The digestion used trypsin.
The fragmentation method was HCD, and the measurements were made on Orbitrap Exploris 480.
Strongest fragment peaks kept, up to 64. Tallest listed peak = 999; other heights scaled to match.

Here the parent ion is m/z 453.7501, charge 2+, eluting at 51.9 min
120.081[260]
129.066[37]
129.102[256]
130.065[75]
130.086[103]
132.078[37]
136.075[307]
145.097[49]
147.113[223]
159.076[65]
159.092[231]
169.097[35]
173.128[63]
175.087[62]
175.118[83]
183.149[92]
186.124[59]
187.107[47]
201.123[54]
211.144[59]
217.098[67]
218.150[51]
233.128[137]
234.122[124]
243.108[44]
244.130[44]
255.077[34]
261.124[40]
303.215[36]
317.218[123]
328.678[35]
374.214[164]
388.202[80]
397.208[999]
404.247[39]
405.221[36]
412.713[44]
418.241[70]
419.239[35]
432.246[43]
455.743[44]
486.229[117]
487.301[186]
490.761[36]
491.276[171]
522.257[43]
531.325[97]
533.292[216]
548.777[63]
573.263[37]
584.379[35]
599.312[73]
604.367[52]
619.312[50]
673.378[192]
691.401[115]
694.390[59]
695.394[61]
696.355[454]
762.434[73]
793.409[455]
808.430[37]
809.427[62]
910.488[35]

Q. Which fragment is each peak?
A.
129.102 → y(1)-H2O+
130.086 → y(1)-NH3+
136.075 → imm(Y)
147.113 → y(1)+
183.149 → a(2)+
211.144 → b(2)+
233.128 → internal PY-CO
261.124 → internal PY
317.218 → y(3)+
388.202 → y(7)-H2O++
397.208 → y(7)++
432.246 → y(4)+
533.292 → y(5)+
696.355 → y(6)+
793.409 → y(7)+

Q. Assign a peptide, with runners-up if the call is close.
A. LPYTDGIK
Confidence in the match: firm, 99%
Runners-up: none close
Further peaks fit a co-eluting peptide: DKNGAIASLSSVAK [z=3] - y(2)+ 218.150, b(2)+ 244.130, y(4)+ 404.247, b(5)+ 486.229, b(6)+ 599.312, y(6)+ 604.367, y(7)+ 691.401, y(8)+ 762.434